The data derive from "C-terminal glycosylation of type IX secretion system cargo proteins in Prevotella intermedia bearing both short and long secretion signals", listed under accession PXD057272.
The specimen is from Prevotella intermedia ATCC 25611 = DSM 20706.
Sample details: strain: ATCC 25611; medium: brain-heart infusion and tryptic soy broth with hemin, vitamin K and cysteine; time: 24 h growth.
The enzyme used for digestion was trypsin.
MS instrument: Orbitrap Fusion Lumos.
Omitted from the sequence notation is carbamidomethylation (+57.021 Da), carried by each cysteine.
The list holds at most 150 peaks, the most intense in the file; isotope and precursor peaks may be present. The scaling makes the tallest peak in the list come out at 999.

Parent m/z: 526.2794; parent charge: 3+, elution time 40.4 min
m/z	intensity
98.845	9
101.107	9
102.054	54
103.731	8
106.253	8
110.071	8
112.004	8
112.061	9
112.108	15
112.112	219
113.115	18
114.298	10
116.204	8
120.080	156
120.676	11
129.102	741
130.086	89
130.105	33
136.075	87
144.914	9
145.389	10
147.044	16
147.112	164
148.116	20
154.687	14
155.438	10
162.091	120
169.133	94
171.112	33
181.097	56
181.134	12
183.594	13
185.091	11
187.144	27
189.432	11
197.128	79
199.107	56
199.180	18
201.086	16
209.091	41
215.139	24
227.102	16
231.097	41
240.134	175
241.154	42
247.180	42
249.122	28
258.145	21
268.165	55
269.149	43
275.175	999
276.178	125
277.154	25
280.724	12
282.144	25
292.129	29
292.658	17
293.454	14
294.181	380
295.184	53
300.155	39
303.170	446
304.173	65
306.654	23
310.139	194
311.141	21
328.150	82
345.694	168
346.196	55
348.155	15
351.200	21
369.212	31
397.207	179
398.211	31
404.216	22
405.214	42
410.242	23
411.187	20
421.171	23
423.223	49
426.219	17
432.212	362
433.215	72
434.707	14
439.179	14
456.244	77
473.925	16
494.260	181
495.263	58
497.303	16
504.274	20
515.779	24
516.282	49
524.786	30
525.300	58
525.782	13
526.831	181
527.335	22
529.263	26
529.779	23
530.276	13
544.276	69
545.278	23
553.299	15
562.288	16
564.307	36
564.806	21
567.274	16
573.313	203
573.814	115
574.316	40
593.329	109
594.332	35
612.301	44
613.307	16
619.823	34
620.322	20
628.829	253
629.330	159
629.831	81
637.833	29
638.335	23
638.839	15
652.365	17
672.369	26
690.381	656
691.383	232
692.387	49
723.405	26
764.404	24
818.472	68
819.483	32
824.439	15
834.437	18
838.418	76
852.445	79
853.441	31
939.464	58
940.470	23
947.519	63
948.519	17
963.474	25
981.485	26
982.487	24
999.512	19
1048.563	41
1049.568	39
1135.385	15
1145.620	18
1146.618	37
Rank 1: [+26.0157]-YLEPTEKPVAEFK
Assignment confidence: 85%
Runners-up: anything else (prob. 15%)
PTMs: an acetaldehyde adduct on the N-terminus
Intensity explained: 81%
Observed mass: 1575.816 Da
Annotated peaks: 101.107 -> imm. K | 102.054 -> imm. E | 120.080 -> imm. F | 129.102 -> y1-H2O | 130.086 -> y1-NH3 | 130.105 -> y1-H2O 13C | 136.075 -> imm. Y | 147.112 -> y1 | 148.116 -> y1 13C | 162.091 -> a1 | 169.133 -> int PV-CO | 171.112 -> int VA | 181.097 -> int PT-H2O | 197.128 -> int PV | 199.107 -> int PT | 201.086 -> int AE | 209.091 -> int EP-H2O | 227.102 -> int EP | 231.097 -> int TE | 240.134 -> int EK-H2O | 258.145 -> int EK | 268.165 -> int PVA | 275.175 -> a2 | 276.178 -> a2 13C | 277.154 -> y2-NH3 | 282.144 -> int VAE-H2O | 294.181 -> y2 | 295.184 -> y2 13C | 300.155 -> int VAE | 303.170 -> b2 | 304.173 -> b2 13C | 310.139 -> int EPT-H2O | 311.141 -> int EPT-H2O 13C | 328.150 -> int EPT | 345.694 -> y6²⁺ | 346.196 -> y6²⁺ 13C | 348.155 -> int AEF | 397.207 -> int PVAE | 398.211 -> int PVAE 13C | 404.216 -> a3 | 405.214 -> y3-H2O | 423.223 -> y3 | 432.212 -> b3 | 433.215 -> b3 13C | 456.244 -> int PTEK | 494.260 -> y4 | 495.263 -> y4 13C | 515.779 -> y9-H2O²⁺ | 529.263 -> b4 | 544.276 -> int PVAEF | 545.278 -> int PVAEF 13C | 553.299 -> int PTEKP | 564.307 -> y10-H2O²⁺ | 564.806 -> y10-H2O²⁺ 13C | 573.313 -> y10²⁺ | 573.814 -> y10²⁺ 13C | 574.316 -> y10²⁺ 13C2 | 593.329 -> y5 | 594.332 -> y5 13C | 612.301 -> b5-H2O | 613.307 -> b5-H2O 13C | 628.829 -> y11-H2O²⁺ | 629.330 -> y11-H2O²⁺ 13C | 629.831 -> y11-H2O²⁺ 13C2 | 637.833 -> y11²⁺ | 638.335 -> y11²⁺ 13C | 638.839 -> y11²⁺ 13C2 | 652.365 -> int PTEKPV | 672.369 -> y6-H2O | 690.381 -> y6 | 691.383 -> y6 13C | 692.387 -> y6 13C2 | 818.472 -> y7 | 819.483 -> y7 13C | 947.519 -> y8 | 948.519 -> y8 13C | 1048.563 -> y9 | 1049.568 -> y9 13C | 1145.620 -> y10